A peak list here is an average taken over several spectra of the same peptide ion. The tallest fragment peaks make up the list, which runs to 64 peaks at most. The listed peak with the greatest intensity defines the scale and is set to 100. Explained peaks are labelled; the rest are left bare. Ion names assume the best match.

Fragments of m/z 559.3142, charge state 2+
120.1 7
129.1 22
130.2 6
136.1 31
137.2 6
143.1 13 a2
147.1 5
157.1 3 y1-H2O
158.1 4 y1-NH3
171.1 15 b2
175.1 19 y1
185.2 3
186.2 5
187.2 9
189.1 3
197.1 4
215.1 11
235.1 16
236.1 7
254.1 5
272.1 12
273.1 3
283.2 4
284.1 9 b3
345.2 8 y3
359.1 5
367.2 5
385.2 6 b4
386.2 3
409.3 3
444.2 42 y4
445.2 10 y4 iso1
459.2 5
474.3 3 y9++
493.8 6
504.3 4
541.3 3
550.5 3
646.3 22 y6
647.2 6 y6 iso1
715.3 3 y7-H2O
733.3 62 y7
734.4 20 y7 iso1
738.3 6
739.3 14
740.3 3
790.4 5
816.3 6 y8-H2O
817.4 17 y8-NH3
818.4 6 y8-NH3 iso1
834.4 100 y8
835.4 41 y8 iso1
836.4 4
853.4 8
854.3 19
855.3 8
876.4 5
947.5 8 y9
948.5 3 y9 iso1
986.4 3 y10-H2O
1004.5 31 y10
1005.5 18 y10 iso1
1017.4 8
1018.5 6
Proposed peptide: LGITSSDVGIR, 99%
Formula: C47H84N14O17
Share of listed intensity explained: 63%
Stretches of unproven order: S6-D7, G9-I10

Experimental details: The sample comes from Zea mays. Fragmentation by HCD. Fragment masses are of low resolution, good to about 0.5 m/z.